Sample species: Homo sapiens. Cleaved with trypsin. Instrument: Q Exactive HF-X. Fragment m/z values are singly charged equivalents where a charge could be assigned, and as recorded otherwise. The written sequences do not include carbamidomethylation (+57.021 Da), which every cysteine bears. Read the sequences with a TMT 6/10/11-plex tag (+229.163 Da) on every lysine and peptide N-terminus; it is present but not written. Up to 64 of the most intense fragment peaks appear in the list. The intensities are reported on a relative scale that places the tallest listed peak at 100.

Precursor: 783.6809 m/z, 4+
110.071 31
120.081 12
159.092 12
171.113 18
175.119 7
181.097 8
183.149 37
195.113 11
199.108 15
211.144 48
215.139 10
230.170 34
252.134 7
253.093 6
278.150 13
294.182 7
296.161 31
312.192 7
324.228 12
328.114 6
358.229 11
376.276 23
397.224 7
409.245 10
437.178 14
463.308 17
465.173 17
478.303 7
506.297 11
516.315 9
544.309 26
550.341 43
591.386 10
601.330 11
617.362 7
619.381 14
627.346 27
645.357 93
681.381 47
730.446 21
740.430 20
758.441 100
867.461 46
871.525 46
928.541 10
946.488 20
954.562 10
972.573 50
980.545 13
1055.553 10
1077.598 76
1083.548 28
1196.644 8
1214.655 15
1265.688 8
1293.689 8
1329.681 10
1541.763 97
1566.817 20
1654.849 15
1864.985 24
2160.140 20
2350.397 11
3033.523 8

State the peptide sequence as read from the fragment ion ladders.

The precursor m/z of 783.6809 at charge 4+ translates to a neutral mass of 3130.694 Da.

The y series is read from the C-terminus and starts from water plus a proton (19.018):
y1 376.276: +357.258 = K(+229.16)
y2 463.308: +87.032 = S
y3 550.341: +87.033 = S
y4 681.381: +131.040 = M
y5 867.461: +186.080 = W
y6 980.545: +113.084 = L/I
y7 1077.598: +97.053 = P
y8 1214.655: +137.057 = H
y9 1329.681: +115.026 = D
y11 1541.763: +212.082 = a gap, perhaps D + P
y12 1654.849: +113.086 = L/I
y14 1864.985: +210.136 = a gap, perhaps L/I + P
y 2160.140: +295.155 = an open gap
Last y ion to whole peptide (MH+): 971.56 = an open gap

From the N-terminus, the b series, with one proton (1.007) as its origin:
b 358.229: +357.222 = a gap, perhaps Q, or A + G, after taking off the terminal +229.16
b 544.309: +186.080 = W
b 645.357: +101.048 = T
b 758.441: +113.084 = L/I
b 871.525: +113.084 = L/I
b 972.573: +101.048 = T

That gives (357.222 Da)WTLLT(295.155 Da)(210.136 Da)L(212.082 Da)DHPLWMSSK; these steps do not settle the rest. Mass does not tell L from I, so L stands for either.

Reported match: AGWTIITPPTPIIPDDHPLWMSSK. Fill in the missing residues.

Gap 357.222 -> [TMT6plex]-AG (357.222)
Gap 295.155 -> PPT (295.153)
Gap 210.136 -> PI (210.137)
Gap 212.082 -> PD (212.080)
Total: 3130.693 Da calculated, 3130.694 Da from the precursor.

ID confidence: near certain
Peak annotations: y1+ = 376.276; y2+ = 463.308; y3+ = 550.341; y4+ = 681.381; y5+ = 867.461; y6+ = 980.545; y7+ = 1077.598; y8+ = 1214.655; y9+ = 1329.681; y11+ = 1541.763; y12+ = 1654.849; y14+ = 1864.985; y17+ = 2160.140; b2+ = 358.229; b3+ = 544.309; b4+ = 645.357; b5+ = 758.441; b6+ = 871.525; b7+ = 972.573; y8-H2O+ = 1196.644; b4-H2O+ = 627.346; b5-H2O+ = 740.430; b7-H2O+ = 954.562; a3+ = 516.315; a4+ = 617.362; a5+ = 730.446; int. TP-CO = 171.113; int. TP-H2O = 181.097; int. PI-CO = 183.149; int. PP = 195.113; int. TP = 199.108; int. PI = 211.144; int. TI = 215.139; int. DH = 253.093; int. TPP-H2O = 278.150; int. ITP-H2O = 294.182; int. TPP = 296.161; int. ITP = 312.192; int. PII = 324.228; int. PDD = 328.114; int. PLW = 397.224; int. ITPP = 409.245; int. PDDH = 465.173; int. PPTPI = 506.297; int. PPTPII = 619.381; Imm-H = 110.071; Imm-W = 159.092; tag ion = 230.170